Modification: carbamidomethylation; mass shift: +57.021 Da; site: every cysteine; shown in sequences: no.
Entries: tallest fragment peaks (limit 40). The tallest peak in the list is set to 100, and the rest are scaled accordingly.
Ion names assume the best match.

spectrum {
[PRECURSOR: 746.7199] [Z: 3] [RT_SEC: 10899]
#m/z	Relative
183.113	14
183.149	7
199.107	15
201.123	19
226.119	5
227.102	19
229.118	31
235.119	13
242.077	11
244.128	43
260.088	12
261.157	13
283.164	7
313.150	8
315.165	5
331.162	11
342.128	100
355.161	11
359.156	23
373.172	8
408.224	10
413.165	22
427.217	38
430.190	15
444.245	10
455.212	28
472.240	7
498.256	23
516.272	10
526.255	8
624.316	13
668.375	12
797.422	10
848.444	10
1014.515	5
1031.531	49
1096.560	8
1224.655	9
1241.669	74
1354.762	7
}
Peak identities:
internal PE-CO: 199.107
a_2: 201.123
internal PE: 227.102
b_2: 229.118
internal PH: 235.119
internal DSG-H2O: 242.077
y_2-NH3: 244.128
internal DSG: 260.088
y_2: 261.157
internal SGVA: 315.165
internal PED: 342.128
b_4-H2O: 355.161
internal DSGV: 359.156
b_4: 373.172
y_3: 408.224
internal APED: 413.165
a_5: 444.245
internal PEDI: 455.212
b_5: 472.240
y_8^2+: 516.272
internal PHEFL: 624.316
y_5: 668.375
y_6: 797.422
y_14^2+: 848.444
y_8-NH3: 1014.515
y_8: 1031.531
y_10-NH3: 1224.655
y_10: 1241.669
y_11: 1354.762
Interpretation: LDSGVAPEDIPLPHEFLFNK
Probability: 99%
Modified residues: none; Elemental formula: C104H156N24O31; Calculated mass: 2237.1368 Da; Mass error: +0.5 ppm; Explained intensity: 81%; Backbone bonds with an ion: 11 of 19; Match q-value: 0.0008; Observed mass: 2237.138 Da; Peptide ends: one end was not made by the enzyme; Residues the ladder does not order: L1-D2, S3-G4, P7-D9, P11-L12, P13-H14, F16-L17, N19-K20

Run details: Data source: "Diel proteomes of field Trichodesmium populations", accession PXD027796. Sample details: organism: Trichodesmium; material: colonies of mixed morphology; setting: open ocean surface, subtropical Atlantic; extract: SDS protein extract, tryptic digest. Digest: trypsin. These spectra were measured on Q Exactive HF.